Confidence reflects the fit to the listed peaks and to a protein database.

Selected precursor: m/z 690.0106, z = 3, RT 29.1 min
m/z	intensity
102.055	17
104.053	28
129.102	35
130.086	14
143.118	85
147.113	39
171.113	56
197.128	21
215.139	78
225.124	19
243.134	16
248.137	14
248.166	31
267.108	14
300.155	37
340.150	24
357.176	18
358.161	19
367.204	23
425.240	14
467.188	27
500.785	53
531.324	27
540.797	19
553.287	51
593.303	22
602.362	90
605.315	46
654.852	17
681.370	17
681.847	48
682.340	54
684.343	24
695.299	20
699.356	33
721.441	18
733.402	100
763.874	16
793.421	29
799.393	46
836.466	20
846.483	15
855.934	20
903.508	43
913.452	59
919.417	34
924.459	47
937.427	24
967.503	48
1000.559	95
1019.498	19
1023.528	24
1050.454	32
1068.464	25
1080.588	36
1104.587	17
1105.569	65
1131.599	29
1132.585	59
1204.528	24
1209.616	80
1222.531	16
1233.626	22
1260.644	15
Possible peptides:
  ELDIAEHEMPGLMAVREK - 99%
Modifications: none
Chemical formula: C88H146N24O29S2
Share of listed intensity explained: 52%
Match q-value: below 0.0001
From protein: Adenosylhomocysteinase (ahcY, B2UR10)
Protein positions: 22-39
Precursor neutral mass: 2067.010 Da
Peak annotations: 102.055 (a1), 104.053 (imm. M), 129.102 (y1-H2O), 130.086 (y1-NH3), 147.113 (y1), 215.139 (a2), 225.124 (b2-H2O), 243.134 (b2), 267.108 (int. EH), 340.150 (b3-H2O), 358.161 (b3), 367.204 (y6²⁺), 467.188 (int. AEHE), 500.785 (y9²⁺), 531.324 (y4), 602.362 (y5), 699.356 (y12²⁺), 733.402 (y6), 763.874 (y13²⁺), 799.393 (y14²⁺), 846.483 (y7), 855.934 (y15²⁺), 903.508 (y8), 913.452 (y16²⁺), 919.417 (b8-H2O), 937.427 (b8), 1000.559 (y9), 1050.454 (b9-H2O), 1068.464 (b9), 1131.599 (y10), 1204.528 (b11-H2O), 1222.531 (b11), 1260.644 (y11)
Probably co-isolated: AVELMDRFGITK/2 at m/z 690.37, with 171.113 (b2), 300.155 (b3), 836.466 (y7), 967.503 (y8), 1019.498 (b9), 1080.588 (y9), 1132.585 (b10), 1233.626 (b11)

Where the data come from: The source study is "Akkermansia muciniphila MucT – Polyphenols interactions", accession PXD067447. Sample organism: Akkermansia muciniphila ATCC BAA-835. Sample details: strain: MucT (ATCC BAA-835); material: cells; medium: basal medium; treatment: vehicle control; time: 21 h. Cleavage enzyme: trypsin. Tandem mass spectra were obtained on Orbitrap Exploris 480 by means of HCD fragmentation.